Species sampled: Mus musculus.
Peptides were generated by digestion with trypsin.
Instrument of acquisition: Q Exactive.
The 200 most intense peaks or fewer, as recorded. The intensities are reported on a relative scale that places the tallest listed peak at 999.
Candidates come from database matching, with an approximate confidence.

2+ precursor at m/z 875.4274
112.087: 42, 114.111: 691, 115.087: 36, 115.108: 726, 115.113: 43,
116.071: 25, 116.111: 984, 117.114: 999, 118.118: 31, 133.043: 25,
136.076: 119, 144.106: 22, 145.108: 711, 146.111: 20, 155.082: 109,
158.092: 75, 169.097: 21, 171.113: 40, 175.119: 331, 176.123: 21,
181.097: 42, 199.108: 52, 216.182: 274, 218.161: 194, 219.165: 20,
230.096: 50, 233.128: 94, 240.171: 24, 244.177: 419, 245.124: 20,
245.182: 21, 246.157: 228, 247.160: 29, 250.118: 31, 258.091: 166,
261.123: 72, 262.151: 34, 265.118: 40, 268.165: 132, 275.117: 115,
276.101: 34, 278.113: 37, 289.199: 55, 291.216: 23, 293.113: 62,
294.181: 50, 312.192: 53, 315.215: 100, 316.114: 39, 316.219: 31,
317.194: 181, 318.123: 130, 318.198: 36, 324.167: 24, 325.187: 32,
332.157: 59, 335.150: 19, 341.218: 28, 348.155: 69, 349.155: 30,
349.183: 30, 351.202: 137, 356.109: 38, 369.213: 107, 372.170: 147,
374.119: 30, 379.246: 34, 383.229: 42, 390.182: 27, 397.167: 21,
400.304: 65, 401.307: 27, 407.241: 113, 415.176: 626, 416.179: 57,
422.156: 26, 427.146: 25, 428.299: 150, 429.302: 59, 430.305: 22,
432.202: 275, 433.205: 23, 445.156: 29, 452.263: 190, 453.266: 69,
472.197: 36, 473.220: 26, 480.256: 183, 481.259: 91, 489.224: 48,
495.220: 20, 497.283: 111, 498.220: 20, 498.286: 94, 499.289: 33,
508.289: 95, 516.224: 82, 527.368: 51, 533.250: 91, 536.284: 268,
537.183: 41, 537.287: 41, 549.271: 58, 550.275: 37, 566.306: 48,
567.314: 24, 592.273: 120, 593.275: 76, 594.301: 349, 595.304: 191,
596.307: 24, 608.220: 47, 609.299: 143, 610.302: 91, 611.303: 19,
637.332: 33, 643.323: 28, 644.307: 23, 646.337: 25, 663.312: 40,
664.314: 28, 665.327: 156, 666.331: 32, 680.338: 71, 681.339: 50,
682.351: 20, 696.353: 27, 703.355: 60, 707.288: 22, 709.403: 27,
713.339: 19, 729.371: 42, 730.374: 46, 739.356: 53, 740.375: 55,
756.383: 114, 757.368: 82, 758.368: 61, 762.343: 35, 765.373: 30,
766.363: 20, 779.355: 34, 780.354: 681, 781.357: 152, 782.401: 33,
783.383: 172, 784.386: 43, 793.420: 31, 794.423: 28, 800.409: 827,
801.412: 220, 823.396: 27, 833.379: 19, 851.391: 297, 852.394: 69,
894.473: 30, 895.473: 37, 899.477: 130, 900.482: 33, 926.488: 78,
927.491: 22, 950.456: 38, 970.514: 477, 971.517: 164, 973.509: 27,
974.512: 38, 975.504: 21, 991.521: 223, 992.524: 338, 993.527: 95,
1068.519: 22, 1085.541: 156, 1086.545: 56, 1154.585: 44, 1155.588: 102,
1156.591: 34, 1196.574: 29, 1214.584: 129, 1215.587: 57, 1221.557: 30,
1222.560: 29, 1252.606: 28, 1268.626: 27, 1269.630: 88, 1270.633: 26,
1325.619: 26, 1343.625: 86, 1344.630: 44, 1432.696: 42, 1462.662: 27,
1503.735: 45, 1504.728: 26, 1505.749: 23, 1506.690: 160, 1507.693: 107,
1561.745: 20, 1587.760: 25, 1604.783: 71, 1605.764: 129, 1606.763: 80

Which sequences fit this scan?
[+144.1021]-VYEEDAVPGLTPC[+57.0215]R
Assignment confidence: 90%

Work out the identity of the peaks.
ion	m/z
Imm-R-NH3	112.087
tag reporter	114.111
tag reporter	115.108
tag reporter	115.113
tag reporter	116.111
tag reporter	117.114
tag reporter iso1	118.118
Imm-C(cam)	133.043
Imm-Y	136.076
tag ion	145.108
tag ion iso1	146.111
internal PG	155.082
y1-NH3	158.092
internal AV	171.113
y1	175.119
y1 iso1	176.123
internal TP-H2O	181.097
internal TP	199.108
a1	216.182
internal PC[+57.0215]-CO	230.096
b1	244.177
b1 iso1	245.182
internal PC[+57.0215]	258.091
internal YE-CO	265.118
internal AVP	268.165
internal YE	293.113
internal LTP-H2O	294.181
internal LTP	312.192
internal EDA	316.114
y2-NH3	318.123
internal AVPG	325.187
y2	335.150
internal EED-H2O	356.109
internal PGLT	369.213
internal EED	374.119
a2	379.246
b2	407.241
y3-NH3	415.176
y3-NH3 iso1	416.179
internal YEE	422.156
y3	432.202
y3 iso1	433.205
internal EEDA	445.156
a3	508.289
y4-NH3	516.224
y4	533.250
b3	536.284
internal YEED	537.183
b3 iso1	537.287
a4	637.332
y5	646.337
y12-H2O²⁺	663.312
b4	665.327
b4 iso1	666.331
y6	703.355
b5-H2O	762.343
b5	780.354
b5 iso1	781.357
y7-H2O	782.401
y7-NH3	783.383
y7-NH3 iso1	784.386
y7	800.409
y7 iso1	801.412
a6	823.396
b6-H2O	833.379
b6	851.391
b6 iso1	852.394
y8	899.477
y8 iso1	900.482
b7	950.456
y9	970.514
y9 iso1	971.517
y10-NH3	1068.519
y10	1085.541
y10 iso1	1086.545
y11-H2O	1196.574
y11	1214.584
y11 iso1	1215.587
y12-H2O	1325.619
y12	1343.625
y12 iso1	1344.630
y13	1506.690
y13 iso1	1507.693

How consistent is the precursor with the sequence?
From the calculated m/z, 875.4335, an error of -7.0 ppm follows.

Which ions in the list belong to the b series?
b1, b2, b3, b4, b5, b6 and b7.

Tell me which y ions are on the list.
y1, y2, y3, y4, y5, y6, y7, y8, y9, y10, y11, y12 and y13.